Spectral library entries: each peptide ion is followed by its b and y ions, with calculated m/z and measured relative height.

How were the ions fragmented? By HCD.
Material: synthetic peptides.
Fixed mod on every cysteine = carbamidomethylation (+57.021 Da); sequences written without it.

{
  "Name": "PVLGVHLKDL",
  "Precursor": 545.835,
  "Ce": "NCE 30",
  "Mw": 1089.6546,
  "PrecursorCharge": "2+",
  "mz": [132.10,197.13,247.13,310.21,367.23,375.22,422.77,447.77,466.30,480.29,488.31,497.31,603.36,625.37,716.45,724.44,781.46,844.54,894.54,993.61],
  "rel": [0.310,1.000,0.100,0.154,0.095,0.205,0.191,0.182,0.050,0.360,0.103,0.105,0.139,0.214,0.110,0.096,0.407,0.062,0.918,0.197],
  "annotation": ["y1","b2","y2","b3","b4","y3","b8(2+)","y8(2+)","b5","b9(2+)","y4","y9(2+)","b6","y5","b7","y6","y7","b8","y8","y9"]
}

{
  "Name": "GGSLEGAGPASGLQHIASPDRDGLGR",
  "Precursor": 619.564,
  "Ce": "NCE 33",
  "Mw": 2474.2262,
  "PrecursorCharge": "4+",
  "mz": [115.05,175.12,202.08,232.14,315.17,337.19,345.22,386.21,402.25,431.89,443.23,444.21,474.58,486.75,512.27,517.27,522.27,531.28,560.29,572.27,578.81,583.97,616.32,635.33,647.34,659.01,673.37,678.02,711.37,752.38,767.91,788.40,796.42,839.93,875.45,885.45,923.98,952.49,1016.52],
  "rel": [0.029,0.197,0.401,0.017,0.078,0.170,0.016,0.030,0.549,0.043,0.085,0.040,0.018,0.136,0.025,0.079,0.461,0.063,0.253,0.022,0.365,0.128,0.599,0.413,0.588,0.037,0.104,0.039,0.336,0.018,0.180,0.059,0.763,1.000,0.611,0.024,0.257,0.151,0.021],
  "annotation": ["b2","y1","b3","y2","b4","y6(2+)","y3","y11(3+)","y4","y12(3+)","y8(2+)","b5","y13(3+)","y9(2+)","y14(3+)","y5","y10(2+)","y15(3+)","y16(3+)","b7","y11(2+)","y17(3+)","y18(3+)","y19(3+)","y12(2+)","y20(3+)","y6","y21(3+)","y13(2+)","b17(2+)","y14(2+)","y7","y15(2+)","y16(2+)","y17(2+)","y8","y18(2+)","y19(2+)","y21(2+)"]
}

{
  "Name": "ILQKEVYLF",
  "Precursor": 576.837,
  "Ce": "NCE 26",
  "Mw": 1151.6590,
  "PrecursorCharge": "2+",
  "mz": [166.09,227.18,279.17,355.23,356.22,437.76,442.23,463.75,483.33,494.30,520.29,541.30,612.37,670.34,711.44,798.44,874.50,926.50,987.59,1039.58],
  "rel": [0.730,0.241,0.373,0.075,0.015,0.183,0.054,0.032,0.021,0.137,0.084,0.004,0.047,0.006,0.290,0.119,1.000,0.384,0.580,0.101],
  "annotation": ["y1","b2","y2","b3","b6(2+)","b7(2+)","y3","y7(2+)","b4","b8(2+)","y8(2+)","y4","b5","y5","b6","y6","b7","y7","b8","y8"]
}

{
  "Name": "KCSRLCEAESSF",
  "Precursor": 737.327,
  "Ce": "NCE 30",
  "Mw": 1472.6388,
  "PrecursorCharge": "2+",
  "mz": [166.09,253.12,289.13,340.15,403.19,467.72,469.19,503.23,532.27,567.76,593.26,611.27,645.35,654.79,805.38,934.42,1005.46,1134.50,1185.52,1221.54,1308.57,1345.55],
  "rel": [0.527,0.581,0.073,0.160,0.025,0.183,0.038,0.398,0.087,1.000,0.024,0.930,0.090,0.576,0.054,0.264,0.244,0.478,0.164,0.119,0.049,0.217],
  "annotation": ["y1","y2","b2","y3","b6(2+)","b7(2+)","y4","b8(2+)","b4","b9(2+)","y10(2+)","b10(2+)","b5","b11(2+)","b6","b7","b8","b9","y10","b10","b11","y11"]
}

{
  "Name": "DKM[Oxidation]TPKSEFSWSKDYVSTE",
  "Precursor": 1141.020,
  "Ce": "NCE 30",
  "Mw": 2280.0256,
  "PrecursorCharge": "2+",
  "mz": [148.06,244.13,249.11,336.14,391.16,435.21,492.21,598.27,677.31,713.30,717.36,720.83,784.87,804.39,841.39,842.39,895.42,923.92,928.43,933.43,945.94,973.45,1016.97,1019.46,1067.49,1080.50,1083.51,1114.51,1167.54,1201.54,1353.61,1440.65],
  "rel": [0.070,0.314,0.103,0.176,0.106,0.045,0.362,0.115,0.044,0.048,0.139,0.062,0.135,0.059,0.141,0.533,0.082,0.579,0.258,0.160,0.046,1.000,0.317,0.108,0.243,0.136,0.257,0.118,0.071,0.088,0.104,0.063],
  "annotation": ["y1","b2","y2","y3","b3","y4","b4","y5","b11(2+)","y6","b6","b12(2+)","b13(2+)","b7","y7","b14(2+)","y15(2+)","b15(2+)","y8","b8","y16(2+)","b16(2+)","b17(2+)","y17(2+)","b18(2+)","b9","y18(2+)","y9","b10","y10","b11","b12"]
}

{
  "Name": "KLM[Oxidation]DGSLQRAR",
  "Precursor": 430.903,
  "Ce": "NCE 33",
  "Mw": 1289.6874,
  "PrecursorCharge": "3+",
  "mz": [175.12,195.11,242.19,246.16,265.66,322.20,365.72,394.23,451.74,504.25,523.28,525.26,530.32,561.27,581.80,648.30,787.45,902.48],
  "rel": [0.123,0.005,0.029,0.044,0.012,0.023,0.016,1.000,0.260,0.018,0.015,0.318,0.019,0.007,0.294,0.017,0.011,0.016],
  "annotation": ["y1","b3(2+)","b2","y2","y4(2+)","y5(2+)","y6(2+)","y7(2+)","y8(2+)","b4","b9(2+)","y9(2+)","y4","b5","y10(2+)","b6","y7","y8"]
}

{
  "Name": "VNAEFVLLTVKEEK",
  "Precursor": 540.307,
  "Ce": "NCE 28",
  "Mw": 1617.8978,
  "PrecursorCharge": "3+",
  "mz": [147.11,214.12,276.16,285.16,367.21,405.20,414.20,423.75,480.29,529.83,533.29,561.27,603.36,632.36,667.88,703.40,733.41,736.90,760.42,846.49,959.58,1058.65,1205.71],
  "rel": [0.260,0.377,0.131,0.099,0.035,0.072,0.027,0.066,0.109,0.177,0.100,0.039,0.488,0.103,0.287,0.795,1.000,0.095,0.700,0.250,0.302,0.079,0.066],
  "annotation": ["y1","b2","y2","b3","y6(2+)","y3","b4","y7(2+)","y8(2+)","y9(2+)","y4","b5","y10(2+)","y5","y11(2+)","y12(2+)","y6","b13(2+)","y13(2+)","y7","y8","y9","y10"]
}